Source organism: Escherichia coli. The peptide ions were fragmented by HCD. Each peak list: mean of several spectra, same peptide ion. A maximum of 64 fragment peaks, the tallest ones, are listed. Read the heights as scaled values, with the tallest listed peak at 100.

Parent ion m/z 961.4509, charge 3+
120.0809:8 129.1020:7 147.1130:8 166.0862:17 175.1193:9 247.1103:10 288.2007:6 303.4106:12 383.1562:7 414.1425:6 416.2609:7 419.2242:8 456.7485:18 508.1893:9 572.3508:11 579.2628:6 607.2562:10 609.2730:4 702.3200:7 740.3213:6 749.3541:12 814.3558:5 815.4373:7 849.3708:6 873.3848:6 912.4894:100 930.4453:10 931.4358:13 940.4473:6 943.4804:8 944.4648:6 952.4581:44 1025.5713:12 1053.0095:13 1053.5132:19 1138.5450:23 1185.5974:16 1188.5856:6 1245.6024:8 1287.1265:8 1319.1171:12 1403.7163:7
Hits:
1. VM(ox)M(ox)NVGNPDRAFDFAC(cam)LPNEGVGLAR (0.99)
Elemental formula: C122H192N36O39S3
Calculated monoisotopic mass: 2881.3310 Da
Intensity explained: 59%
Bonds covered: 13 of 25
Taxon: Escherichia coli
Order not shown by the fragments: V1-M2, M3-N4, G6-N7, P8-A11, F12-D13, F14-A15, N19-E20, G21-V22, G23-A25
Fragment assignments:
| m/z | ion |
|---|---|
| 912.4894 | y9 |
| 1138.5450 | y21²⁺ |
| 1053.5132 | y19²⁺ isotope |
| 456.7485 | y9²⁺ |
| 1185.5974 | y11 |
| 1053.0095 | y19²⁺ |
| 1025.5713 | y10 |
| 572.3508 | y6 |
| 607.2562 | b5 |
| 247.1103 | b2 |
| 175.1193 | y1 |
| 508.1893 | b4 |
| 120.0809 | immonium F |
| 702.3200 | int PDRAFD |
| 416.2609 | y4 |
| 1403.7163 | y13 |
| 815.4373 | y8 |
| 849.3708 | b15²⁺ |
| 740.3213 | b13²⁺ |
| 579.2628 | a5 |
| 609.2730 | b11²⁺ |